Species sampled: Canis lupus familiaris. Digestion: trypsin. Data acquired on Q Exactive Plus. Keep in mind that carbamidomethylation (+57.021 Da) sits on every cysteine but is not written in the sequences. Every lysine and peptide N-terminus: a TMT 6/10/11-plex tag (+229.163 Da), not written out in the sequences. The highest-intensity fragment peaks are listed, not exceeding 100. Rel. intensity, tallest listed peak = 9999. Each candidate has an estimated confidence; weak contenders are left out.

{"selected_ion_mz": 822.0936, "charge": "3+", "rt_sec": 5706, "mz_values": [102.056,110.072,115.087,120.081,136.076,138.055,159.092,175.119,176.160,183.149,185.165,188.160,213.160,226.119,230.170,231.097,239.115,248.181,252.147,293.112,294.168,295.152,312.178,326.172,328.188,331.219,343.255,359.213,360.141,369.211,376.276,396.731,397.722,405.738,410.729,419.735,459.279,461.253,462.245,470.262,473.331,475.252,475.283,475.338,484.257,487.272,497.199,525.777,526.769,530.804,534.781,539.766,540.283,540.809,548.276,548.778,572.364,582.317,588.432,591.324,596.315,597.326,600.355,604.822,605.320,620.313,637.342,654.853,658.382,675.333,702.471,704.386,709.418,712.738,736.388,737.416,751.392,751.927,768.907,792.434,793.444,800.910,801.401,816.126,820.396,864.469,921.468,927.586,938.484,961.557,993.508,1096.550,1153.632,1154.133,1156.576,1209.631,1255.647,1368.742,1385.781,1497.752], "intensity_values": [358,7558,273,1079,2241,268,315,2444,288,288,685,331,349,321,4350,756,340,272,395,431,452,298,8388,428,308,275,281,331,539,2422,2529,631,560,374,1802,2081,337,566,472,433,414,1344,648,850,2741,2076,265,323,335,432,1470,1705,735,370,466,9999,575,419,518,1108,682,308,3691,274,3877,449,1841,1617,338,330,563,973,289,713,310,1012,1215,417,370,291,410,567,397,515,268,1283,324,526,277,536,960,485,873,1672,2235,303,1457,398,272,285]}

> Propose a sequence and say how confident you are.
{"EGAIHTEEIVYELNPLDHR": 0.99}

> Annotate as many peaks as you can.
548.778 = b8(2+) | 312.178 = y2 | 110.072 = Imm-H | 230.170 = cleaved tag | 605.320 = b9(2+) | 600.355 = b4 | 484.257 = b7(2+) | 175.119 = y1 | 369.211 = b5(2+) | 136.076 = Imm-Y | 1156.576 = y9 | 419.735 = b6(2+) | 487.272 = b3 | 637.342 = y5 | 410.729 = b6-H2O(2+) | 654.853 = b10(2+) | 1255.647 = y10 | 475.252 = b7-H2O(2+) | 864.469 = y7 | 751.392 = y6 | 737.416 = b5 | 993.508 = y8 | 231.097 = int TE | 540.283 = y4 | 185.165 = int IV-CO | 596.315 = b9-H2O(2+) | 572.364 = a4 | 800.910 = b12(2+) | 360.141 = int TEE | 1096.550 = b8 | 294.168 = y2-H2O | 620.313 = y5-NH3 | 293.112 = int YE | 326.172 = int PLD | 102.056 = Imm-E | 213.160 = int IV | 239.115 = int HT | 459.279 = a3 | 359.213 = b1 | 736.388 = b11(2+) | 1209.631 = b9 | 295.152 = y2-NH3 | 709.418 = a5 | 331.219 = a1 | 497.199 = int HTEE

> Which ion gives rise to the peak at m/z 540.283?
The ion y4 gives the peak at m/z 540.283; it corresponds to the last 4 residues (LDHR), charge 1+.

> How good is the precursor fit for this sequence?
Calculation gives m/z 822.0938, hence an error of -0.3 ppm.

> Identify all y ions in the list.
y1, y2, y4, y5, y6, y7, y8, y9 and y10.

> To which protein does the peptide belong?
C4a anaphylatoxin (LOC481722, A0A8P0PB17), residues 1090 to 1108 (not unique: other genes encoding it, 1).